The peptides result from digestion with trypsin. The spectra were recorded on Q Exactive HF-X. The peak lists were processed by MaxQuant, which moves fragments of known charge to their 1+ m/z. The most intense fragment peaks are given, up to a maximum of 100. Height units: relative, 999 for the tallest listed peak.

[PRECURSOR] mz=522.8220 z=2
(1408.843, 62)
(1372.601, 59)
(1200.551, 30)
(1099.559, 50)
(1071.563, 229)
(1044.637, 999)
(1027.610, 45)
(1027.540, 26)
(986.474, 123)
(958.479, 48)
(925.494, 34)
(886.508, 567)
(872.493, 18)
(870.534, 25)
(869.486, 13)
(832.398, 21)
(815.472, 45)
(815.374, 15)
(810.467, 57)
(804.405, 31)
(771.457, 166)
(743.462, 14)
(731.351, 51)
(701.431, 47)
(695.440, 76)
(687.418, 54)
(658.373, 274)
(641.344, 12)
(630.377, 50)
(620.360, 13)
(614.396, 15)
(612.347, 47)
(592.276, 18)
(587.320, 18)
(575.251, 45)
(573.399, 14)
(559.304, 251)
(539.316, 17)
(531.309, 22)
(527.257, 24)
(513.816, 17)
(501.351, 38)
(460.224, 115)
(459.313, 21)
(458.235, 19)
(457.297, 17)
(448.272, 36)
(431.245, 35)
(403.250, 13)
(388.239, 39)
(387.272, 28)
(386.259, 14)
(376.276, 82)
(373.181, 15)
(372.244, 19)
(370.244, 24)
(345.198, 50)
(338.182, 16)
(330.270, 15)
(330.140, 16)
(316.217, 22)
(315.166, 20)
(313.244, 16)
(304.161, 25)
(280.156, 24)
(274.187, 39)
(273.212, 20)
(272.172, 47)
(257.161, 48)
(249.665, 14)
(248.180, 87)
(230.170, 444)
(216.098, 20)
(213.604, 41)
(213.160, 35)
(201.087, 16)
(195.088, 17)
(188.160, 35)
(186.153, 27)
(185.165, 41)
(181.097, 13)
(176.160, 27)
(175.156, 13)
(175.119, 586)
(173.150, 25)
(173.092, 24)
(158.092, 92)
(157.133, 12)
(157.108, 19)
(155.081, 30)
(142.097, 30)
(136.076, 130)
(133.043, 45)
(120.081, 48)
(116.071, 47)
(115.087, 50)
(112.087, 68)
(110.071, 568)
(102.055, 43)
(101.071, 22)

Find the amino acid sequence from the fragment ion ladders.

The precursor is at m/z 522.8220, its charge is 2+, and its neutral mass is 1043.629 Da.

With water plus a proton (19.018) as the starting point, the y ladder from the C-terminus reads:
y1 175.119: +156.101 = R
y2 274.187: +99.068 = V
y3 387.272: +113.085 = L/I
y5 614.396: +227.124 = a gap that fits A + R, or L/I + N, or Q + V (order open)
y6 701.431: +87.035 = S
From the end of the y ladder to the whole peptide (MH+): 343.21 = N with the terminal +229.16

b series, read from the N-terminus, starting from a proton (1.007):
b2 431.245: +430.238 = a gap that fits N + S, after taking off the terminal +229.16 (order open)
b3 559.304: +128.059 = Q
b4 658.373: +99.069 = V
b5 771.457: +113.084 = L/I
MH+ - H2O - last b ion: 255.17 = a gap that fits R + V (order open)

The match is [TMT6plex]-NSQVLVR (calculated mass 1043.629 Da). The steps do not tell L from I, so the letters chosen there are not shown by the ladders.

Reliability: very strong, 98%
Peak labels: Q immonium 101.071, R-NH3 immonium 112.087, y1-H2O 157.108, y1-NH3 158.092, y1 175.119, tag ion 230.170, y2-NH3 257.161, y2 274.187, internal SQV 315.166, a1 316.217, y3-NH3 370.244, y3 387.272, a2 403.250, b2 431.245, p-H2O++ 513.816, a3 531.309, b3 559.304, y5 614.396, a4 630.377, b4-NH3 641.344, b4 658.373, y6 701.431, a5 743.462, b5 771.457, p 1044.637